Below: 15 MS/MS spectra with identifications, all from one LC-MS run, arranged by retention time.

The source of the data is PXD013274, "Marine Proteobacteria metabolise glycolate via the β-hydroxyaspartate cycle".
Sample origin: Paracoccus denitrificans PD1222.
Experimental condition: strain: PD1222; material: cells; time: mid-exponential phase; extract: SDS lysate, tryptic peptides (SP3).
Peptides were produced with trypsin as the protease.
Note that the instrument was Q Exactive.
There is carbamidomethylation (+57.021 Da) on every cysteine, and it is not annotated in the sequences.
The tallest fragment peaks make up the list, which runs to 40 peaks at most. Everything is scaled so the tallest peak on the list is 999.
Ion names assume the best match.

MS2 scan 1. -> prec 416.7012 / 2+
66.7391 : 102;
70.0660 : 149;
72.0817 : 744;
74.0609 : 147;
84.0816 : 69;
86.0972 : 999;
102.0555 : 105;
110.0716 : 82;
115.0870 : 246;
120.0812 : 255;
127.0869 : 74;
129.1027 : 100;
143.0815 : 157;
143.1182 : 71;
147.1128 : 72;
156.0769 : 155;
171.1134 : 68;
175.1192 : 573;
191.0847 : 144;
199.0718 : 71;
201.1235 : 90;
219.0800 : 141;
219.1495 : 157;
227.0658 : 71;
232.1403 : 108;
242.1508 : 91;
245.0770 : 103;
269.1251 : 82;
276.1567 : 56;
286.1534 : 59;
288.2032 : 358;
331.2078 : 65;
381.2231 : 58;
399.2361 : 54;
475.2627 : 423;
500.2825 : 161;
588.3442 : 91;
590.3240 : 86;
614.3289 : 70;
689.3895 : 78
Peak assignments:
175.1192: y1+ +R
288.2032: y2+ +L
500.2825: y4+ +PD
614.3289: y5+ +N
219.0800: b2+ +M(ox)A
269.1251: b3-CH4SO+
191.0847: a2+
70.0660: imm P
86.0972: imm L/I
Matches:
1. M(ox)ANPDLR | 98%

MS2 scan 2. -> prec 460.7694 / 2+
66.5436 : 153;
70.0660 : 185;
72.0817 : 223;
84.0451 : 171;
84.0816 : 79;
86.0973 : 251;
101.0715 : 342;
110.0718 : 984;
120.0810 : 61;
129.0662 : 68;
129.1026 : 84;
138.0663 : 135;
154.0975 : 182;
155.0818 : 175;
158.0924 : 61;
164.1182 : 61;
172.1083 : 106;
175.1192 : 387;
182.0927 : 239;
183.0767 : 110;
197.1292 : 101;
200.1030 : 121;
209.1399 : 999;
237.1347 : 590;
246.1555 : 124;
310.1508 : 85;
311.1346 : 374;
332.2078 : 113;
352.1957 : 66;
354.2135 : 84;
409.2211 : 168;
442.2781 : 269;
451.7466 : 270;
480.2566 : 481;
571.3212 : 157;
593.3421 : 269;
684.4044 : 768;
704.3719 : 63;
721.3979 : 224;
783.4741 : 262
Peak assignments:
175.1192: y1+ +R
442.2781: y4+ +APV
571.3212: y5+ +E
684.4044: y6+ +I
783.4741: y7+ +V
237.1347: b2+ +HV
158.0924: y1-NH3+
354.2135: y3-NH3+
332.2078: b3-H2O+
209.1399: a2+
197.1292: internal PV
70.0660: imm P
72.0817: imm V
84.0451: imm E-H2O
86.0973: imm L/I
110.0718: imm H
Matches:
1. HVIEAPVR | 99%
Apparently also in the isolation window: QAQIAYAR/2 at m/z 460.75, with b2+ 200.1030, y2+ 246.1555, y3+ 409.2211, y4+ 480.2566, y5+ 593.3421, y6+ 721.3979

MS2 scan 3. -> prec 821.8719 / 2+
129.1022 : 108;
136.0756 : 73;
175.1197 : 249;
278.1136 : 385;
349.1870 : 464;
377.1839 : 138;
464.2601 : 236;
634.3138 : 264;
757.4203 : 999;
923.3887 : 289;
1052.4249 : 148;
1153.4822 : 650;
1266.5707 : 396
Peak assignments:
175.1197: y1+ +R
349.1870: y3+ +SS
634.3138: y6+ +PST
923.3887: y8+ +CE
1052.4249: y9+ +E
1153.4822: y10+ +T
1266.5707: y11+ +I
278.1136: b3+ +YGG
377.1839: b4+ +V
136.0756: imm Y
Matches:
1. YGGVITECEPSTSSR | 99%

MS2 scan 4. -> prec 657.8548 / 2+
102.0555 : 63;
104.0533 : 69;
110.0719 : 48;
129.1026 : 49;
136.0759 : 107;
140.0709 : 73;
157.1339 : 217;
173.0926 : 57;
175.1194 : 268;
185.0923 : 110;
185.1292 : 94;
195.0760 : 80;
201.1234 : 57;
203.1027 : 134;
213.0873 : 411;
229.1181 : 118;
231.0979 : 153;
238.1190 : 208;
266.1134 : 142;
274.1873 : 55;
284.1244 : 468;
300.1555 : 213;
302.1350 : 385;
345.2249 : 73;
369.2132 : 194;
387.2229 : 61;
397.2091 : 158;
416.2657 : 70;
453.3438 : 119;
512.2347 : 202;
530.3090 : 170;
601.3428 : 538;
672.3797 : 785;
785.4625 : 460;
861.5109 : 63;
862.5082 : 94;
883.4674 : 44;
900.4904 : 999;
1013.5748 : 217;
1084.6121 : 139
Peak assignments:
175.1194: y1+ +R
274.1873: y2+ +V
345.2249: y3+ +A
416.2657: y4+ +A
530.3090: y5+ +N
601.3428: y6+ +A
672.3797: y7+ +A
785.4625: y8+ +L
900.4904: y9+ +D
1013.5748: y10+ +I
1084.6121: y11+ +A
231.0979: b2+ +ET
302.1350: b3+ +A
883.4674: y9-NH3+
213.0873: b2-H2O+
284.1244: b3-H2O+
397.2091: b4-H2O+
512.2347: b5-H2O+
102.0555: a1+
203.1027: a2+
157.1339: internal AI-CO
173.0926: internal TA
185.1292: internal AI
201.1234: internal ID-CO
229.1181: internal ID
300.1555: internal AID
Matches:
1. ETAIDLAANAAVR | 99%

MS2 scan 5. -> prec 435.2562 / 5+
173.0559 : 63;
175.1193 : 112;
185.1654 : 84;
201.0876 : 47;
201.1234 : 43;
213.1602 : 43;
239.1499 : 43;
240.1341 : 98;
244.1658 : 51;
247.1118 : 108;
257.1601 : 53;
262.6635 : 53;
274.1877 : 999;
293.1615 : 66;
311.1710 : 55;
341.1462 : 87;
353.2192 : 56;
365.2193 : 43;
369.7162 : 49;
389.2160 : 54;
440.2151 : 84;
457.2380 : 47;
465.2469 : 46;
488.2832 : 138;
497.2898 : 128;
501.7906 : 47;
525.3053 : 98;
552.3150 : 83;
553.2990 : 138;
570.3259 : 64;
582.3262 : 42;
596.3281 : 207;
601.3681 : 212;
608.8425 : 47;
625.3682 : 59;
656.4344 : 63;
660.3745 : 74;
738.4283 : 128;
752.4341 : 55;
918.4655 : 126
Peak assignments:
175.1193: y1+ +R
274.1877: y2+ +V
389.2160: y3+ +D
488.2832: y4+ +V
601.3681: y5+ +I
738.4283: y6+ +H
369.7162: y6++
596.3281: y10++
660.3745: y11++ +K
497.2898: y13+++ +GI
257.1601: b2+ +QK
457.2380: b4+ +AE
570.3259: b5+ +L
239.1499: b2-H2O+
240.1341: b2-NH3+
311.1710: b3-NH3+
440.2151: b4-NH3+
552.3150: b5-H2O+
553.2990: b5-NH3+
185.1654: internal IV-CO
201.0876: internal AE
213.1602: internal IV
341.1462: internal PEN
465.2469: internal HIVD
Matches:
1. QKAELLGIKPENIHIVDVR | 99%

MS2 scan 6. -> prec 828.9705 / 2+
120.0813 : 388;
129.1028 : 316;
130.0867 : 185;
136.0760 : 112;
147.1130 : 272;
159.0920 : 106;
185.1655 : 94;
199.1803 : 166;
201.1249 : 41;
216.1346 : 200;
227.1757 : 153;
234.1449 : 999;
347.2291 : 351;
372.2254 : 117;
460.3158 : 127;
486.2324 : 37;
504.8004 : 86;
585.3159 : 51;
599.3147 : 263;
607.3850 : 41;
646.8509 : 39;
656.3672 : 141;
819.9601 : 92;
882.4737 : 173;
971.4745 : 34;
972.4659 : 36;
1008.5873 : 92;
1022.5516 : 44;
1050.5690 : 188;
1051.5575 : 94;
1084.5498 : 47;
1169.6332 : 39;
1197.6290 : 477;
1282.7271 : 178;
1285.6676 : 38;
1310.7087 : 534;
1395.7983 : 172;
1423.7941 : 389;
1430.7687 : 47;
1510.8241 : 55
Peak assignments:
147.1130: y1+ +K
234.1449: y2+ +S
347.2291: y3+ +I
460.3158: y4+ +L
607.3850: y5+ +F
1430.7687: y13+
227.1757: b2+ +LL
656.3672: b6+
882.4737: b8+ +PE
1050.5690: b10+ +PA
1197.6290: b11+ +F
599.3147: b11++
1310.7087: b12+ +L
1423.7941: b13+ +I
1510.8241: b14+ +S
129.1028: y1-H2O+
130.0867: y1-NH3+
216.1346: y2-H2O+
646.8509: b12-H2O++
199.1803: a2+
1169.6332: a11+
1395.7983: a13+
819.9601: prec-H2O++
201.1249: internal IS
120.0813: imm F
Matches:
1. LLTGDRPEPAFLISK | 90%

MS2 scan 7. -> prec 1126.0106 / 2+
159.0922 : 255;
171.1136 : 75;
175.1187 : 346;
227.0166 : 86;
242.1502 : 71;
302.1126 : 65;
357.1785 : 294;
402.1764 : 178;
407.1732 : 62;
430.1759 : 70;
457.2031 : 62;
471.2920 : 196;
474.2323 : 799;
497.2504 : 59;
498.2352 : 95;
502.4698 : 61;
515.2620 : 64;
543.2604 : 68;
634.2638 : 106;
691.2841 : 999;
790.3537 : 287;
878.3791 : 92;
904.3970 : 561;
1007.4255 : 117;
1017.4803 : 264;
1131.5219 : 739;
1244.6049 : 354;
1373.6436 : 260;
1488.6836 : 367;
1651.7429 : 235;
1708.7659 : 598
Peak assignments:
175.1187: y1+ +R
474.2323: y4+ +PSD
634.2638: y5+ +C
691.2841: y6+ +G
790.3537: y7+ +V
904.3970: y8+ +N
1017.4803: y9+ +L
1131.5219: y10+ +N
1244.6049: y11+ +I
1373.6436: y12+ +E
1488.6836: y13+ +D
1651.7429: y14+ +Y
1708.7659: y15+ +G
171.1136: b2+ +IG
242.1502: b3+ +A
357.1785: b4+ +D
543.2604: b5+ +W
878.3791: b8+ +GYD
457.2031: y4-NH3+
515.2620: a5+
302.1126: internal DW
407.1732: internal WGY
430.1759: internal GADW
159.0922: imm W
Matches:
1. IGADWGYDEINLNVGCPSDR | 99%

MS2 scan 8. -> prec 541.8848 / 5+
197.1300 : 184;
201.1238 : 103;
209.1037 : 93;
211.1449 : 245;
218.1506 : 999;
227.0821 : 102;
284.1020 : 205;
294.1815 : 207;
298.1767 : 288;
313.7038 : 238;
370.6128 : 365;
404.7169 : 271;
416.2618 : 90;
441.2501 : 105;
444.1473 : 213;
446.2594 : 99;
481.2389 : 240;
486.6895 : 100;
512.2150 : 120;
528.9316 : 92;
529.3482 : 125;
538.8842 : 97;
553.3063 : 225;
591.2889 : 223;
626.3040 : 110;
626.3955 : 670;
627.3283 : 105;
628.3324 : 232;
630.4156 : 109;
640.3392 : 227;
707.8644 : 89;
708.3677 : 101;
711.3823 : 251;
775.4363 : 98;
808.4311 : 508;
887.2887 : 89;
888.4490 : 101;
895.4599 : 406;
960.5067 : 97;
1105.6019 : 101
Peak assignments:
218.1506: y2+ +AK
446.2594: y4+ +ID
640.3392: y6+ +GH
711.3823: y7+ +A
808.4311: y8+ +P
404.7169: y8++
895.4599: y9+ +S
1105.6019: y11+ +PL
553.3063: y11++
708.3677: b21+++
201.1238: y2-NH3+
298.1767: internal PLS
591.2889: internal PAGHID
Matches:
1. WGGLDLWAHTAIHAAPLSPAGHIDAK | 90%

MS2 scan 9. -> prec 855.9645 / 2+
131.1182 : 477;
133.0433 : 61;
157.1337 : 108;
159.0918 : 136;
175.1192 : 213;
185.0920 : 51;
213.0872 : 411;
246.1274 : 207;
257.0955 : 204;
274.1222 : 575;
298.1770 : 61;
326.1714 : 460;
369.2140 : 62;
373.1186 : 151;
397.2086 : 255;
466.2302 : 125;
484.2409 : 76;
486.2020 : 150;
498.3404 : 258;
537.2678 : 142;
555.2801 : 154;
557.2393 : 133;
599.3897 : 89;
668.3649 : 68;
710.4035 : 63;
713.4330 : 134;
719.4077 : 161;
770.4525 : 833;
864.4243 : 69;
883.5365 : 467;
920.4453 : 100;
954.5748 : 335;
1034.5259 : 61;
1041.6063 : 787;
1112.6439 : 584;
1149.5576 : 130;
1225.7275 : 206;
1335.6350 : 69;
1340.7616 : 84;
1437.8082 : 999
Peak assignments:
175.1192: y1+ +R
498.3404: y4+ +PLI
599.3897: y5+ +T
713.4330: y6+ +N
770.4525: y7+ +G
883.5365: y8+ +I
954.5748: y9+ +A
1041.6063: y10+ +S
1112.6439: y11+ +A
1225.7275: y12+ +L
1340.7616: y13+ +D
1437.8082: y14+ +P
719.4077: y14++
274.1222: b2+ +IC
486.2020: b4+ +PD
710.4035: y14-H2O++
246.1274: a2+
185.0920: internal PD-CO
213.0872: internal PD
326.1714: internal PDL
373.1186: internal CPD
397.2086: internal PDLA
484.2409: internal PDLAS
555.2801: internal PDLASA
133.0433: imm C(cam)
Matches:
1. ICPDLASAIGNTPLIR | 99%

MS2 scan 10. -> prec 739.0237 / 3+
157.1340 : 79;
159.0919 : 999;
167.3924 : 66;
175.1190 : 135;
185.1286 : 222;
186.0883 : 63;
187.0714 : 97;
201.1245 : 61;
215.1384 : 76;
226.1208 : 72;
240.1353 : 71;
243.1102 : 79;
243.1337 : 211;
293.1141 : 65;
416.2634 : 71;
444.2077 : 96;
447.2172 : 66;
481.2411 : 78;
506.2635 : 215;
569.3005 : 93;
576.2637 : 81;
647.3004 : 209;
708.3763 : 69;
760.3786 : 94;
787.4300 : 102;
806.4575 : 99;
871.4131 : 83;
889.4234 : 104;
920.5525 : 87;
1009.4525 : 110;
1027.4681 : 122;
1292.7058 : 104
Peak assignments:
447.2172: y4+
576.2637: y5+ +E
647.3004: y6+ +A
760.3786: y7+ +L
889.4234: y8+ +E
243.1102: b2+ +QN
569.3005: b6+
1027.4681: b10+
186.0883: y2-H2O+
187.0714: y2-NH3+
871.4131: y8-H2O+
481.2411: b5-NH3+
1009.4525: b10-H2O+
157.1340: internal AL-CO
185.1286: internal AL
215.1384: internal LE-CO
243.1337: internal LE
444.2077: internal AEKD
159.0919: imm W
Matches:
1. QNALAAAEEEWLELAEKDQG | 90%

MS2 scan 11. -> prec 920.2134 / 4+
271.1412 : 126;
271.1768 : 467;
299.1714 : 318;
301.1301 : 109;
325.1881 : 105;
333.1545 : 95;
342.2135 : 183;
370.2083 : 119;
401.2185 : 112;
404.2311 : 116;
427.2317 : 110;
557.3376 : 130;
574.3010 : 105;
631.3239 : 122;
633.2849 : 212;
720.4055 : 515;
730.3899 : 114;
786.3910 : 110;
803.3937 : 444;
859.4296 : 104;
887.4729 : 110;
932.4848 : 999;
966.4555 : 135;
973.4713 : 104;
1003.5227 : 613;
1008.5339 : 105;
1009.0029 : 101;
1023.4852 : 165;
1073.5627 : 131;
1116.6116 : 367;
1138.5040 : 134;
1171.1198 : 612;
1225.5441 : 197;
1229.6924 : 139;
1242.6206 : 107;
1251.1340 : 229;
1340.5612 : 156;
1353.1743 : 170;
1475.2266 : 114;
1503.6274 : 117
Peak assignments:
557.3376: y5+
720.4055: y6+ +Y
932.4848: y8+ +PD
1003.5227: y9+ +A
1116.6116: y10+ +I
1229.6924: y11+ +L
887.4729: y17++
1008.5339: y19++ +EL
1171.1198: y22++ +PVE
1251.1340: y23++ +C
1353.1743: y25++ +GF
299.1714: b4+
370.2083: b5+ +A
427.2317: b6+ +G
574.3010: b7+ +F
631.3239: b8+ +G
730.3899: b9+ +V
1242.6206: y23-NH3++
271.1768: a4+
342.2135: a5+
271.1412: internal AAGA
301.1301: internal GWG
333.1545: internal AGFG
Matches:
1. AAGVAGFGVGWGFCPVEELHAAGAHLIAPDYPALTR | 90%

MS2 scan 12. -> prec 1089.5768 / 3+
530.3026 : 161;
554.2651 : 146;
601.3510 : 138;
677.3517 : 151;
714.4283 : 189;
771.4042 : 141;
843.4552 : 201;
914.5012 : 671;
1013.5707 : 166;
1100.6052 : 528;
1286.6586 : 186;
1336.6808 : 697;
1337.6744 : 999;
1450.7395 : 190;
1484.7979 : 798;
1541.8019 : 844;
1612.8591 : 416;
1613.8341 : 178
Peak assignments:
530.3026: y5+
601.3510: y6+ +A
714.4283: y7+ +L
843.4552: y8+ +E
914.5012: y9+ +A
1013.5707: y10+ +V
1100.6052: y11+ +S
1484.7979: y14+ +PTW
1612.8591: y16+ +AG
677.3517: b13++
1541.8019: b15+ +MG
771.4042: b15++
1336.6808: b13-NH3+
1337.6744: b13-NH3+ isotope
Matches:
1. TVCAAVDKPVNVVMGLAGPTWSVAELAQAGVR | 90%

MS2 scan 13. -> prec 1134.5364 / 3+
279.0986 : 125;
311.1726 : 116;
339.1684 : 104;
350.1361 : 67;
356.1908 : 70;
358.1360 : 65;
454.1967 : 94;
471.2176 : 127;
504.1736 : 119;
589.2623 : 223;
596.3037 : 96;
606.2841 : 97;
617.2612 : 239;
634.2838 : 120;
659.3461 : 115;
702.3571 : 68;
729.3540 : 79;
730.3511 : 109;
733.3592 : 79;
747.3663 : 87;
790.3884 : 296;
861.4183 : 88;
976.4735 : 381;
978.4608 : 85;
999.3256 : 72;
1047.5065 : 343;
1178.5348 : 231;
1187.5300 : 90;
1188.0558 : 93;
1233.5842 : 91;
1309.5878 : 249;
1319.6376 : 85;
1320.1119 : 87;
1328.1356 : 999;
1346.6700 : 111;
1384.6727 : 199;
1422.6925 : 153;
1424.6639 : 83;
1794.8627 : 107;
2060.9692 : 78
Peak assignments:
659.3461: y6+
790.3884: y7+ +M
976.4735: y8+ +W
1047.5065: y9+ +A
1178.5348: y10+ +M
1309.5878: y11+ +M
1422.6925: y12+ +L
1794.8627: y16+
1187.5300: y21++
1328.1356: y24++ +PAI
1384.6727: y25++ +I
279.0986: b2+ +YD
350.1361: b3+ +A
634.2838: b6+ +NGL
747.3663: b7+ +I
1319.6376: y24-NH3++
504.1736: b5-NH3+
617.2612: b6-NH3+
729.3540: b7-H2O+
730.3511: b7-NH3+
356.1908: internal ANGL
358.1360: internal DANG
596.3037: internal PAIAQD
Matches:
1. YDANGLIPAIAQDHQSGEVLMMAWMNAEAVR | 90%

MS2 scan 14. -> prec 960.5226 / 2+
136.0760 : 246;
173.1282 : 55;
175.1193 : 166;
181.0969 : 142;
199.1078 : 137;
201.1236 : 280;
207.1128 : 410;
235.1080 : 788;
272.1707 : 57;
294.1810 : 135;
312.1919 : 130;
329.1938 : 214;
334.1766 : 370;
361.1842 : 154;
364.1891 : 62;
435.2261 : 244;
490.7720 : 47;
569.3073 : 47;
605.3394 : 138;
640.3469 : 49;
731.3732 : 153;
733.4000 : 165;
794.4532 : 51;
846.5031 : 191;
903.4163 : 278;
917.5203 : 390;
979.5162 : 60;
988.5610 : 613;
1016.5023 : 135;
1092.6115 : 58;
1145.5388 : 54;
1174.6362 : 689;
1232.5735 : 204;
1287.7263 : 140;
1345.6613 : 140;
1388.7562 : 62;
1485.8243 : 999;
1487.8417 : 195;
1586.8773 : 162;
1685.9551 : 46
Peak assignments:
175.1193: y1+ +R
272.1707: y2+ +P
329.1938: y3+ +G
605.3394: y5+ +YL
733.4000: y6+ +Q
917.5203: y8+ +AI
988.5610: y9+ +A
1174.6362: y10+ +W
1287.7263: y11+ +L
1388.7562: y12+ +T
1485.8243: y13+ +P
1586.8773: y14+ +T
1685.9551: y15+ +V
235.1080: b2+ +AY
334.1766: b3+ +V
435.2261: b4+ +T
207.1128: a2+
173.1282: internal VT-CO
181.0969: internal TP-H2O
199.1078: internal TP
201.1236: internal VT
294.1810: internal PTL-H2O
312.1919: internal PTL
364.1891: internal YVT
569.3073: internal PTLWA
640.3469: internal PTLWAA
136.0760: imm Y
Matches:
1. AYVTPTLWAAIQYLGPR | 99%

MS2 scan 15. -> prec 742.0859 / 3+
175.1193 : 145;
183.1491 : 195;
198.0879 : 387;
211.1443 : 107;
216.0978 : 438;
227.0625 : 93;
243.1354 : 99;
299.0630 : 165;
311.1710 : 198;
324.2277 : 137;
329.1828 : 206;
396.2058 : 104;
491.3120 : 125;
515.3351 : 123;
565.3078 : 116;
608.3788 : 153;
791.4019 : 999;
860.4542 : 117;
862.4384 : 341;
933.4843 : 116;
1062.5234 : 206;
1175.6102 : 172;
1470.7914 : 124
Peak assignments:
175.1193: y1+ +R
565.3078: y5+
791.4019: y7+ +PE
396.2058: y7++
862.4384: y8+ +A
933.4843: y9+ +A
1062.5234: y10+ +E
1175.6102: y11+ +I
216.0978: b2+ +NT
329.1828: b3+ +I
198.0879: b2-H2O+
311.1710: b3-H2O+
183.1491: internal IP-CO
211.1443: internal IP
243.1354: internal IE
324.2277: internal IPI
608.3788: internal PILANV
Matches:
1. NTIPILANVLIEAAPEGVSFR | 90%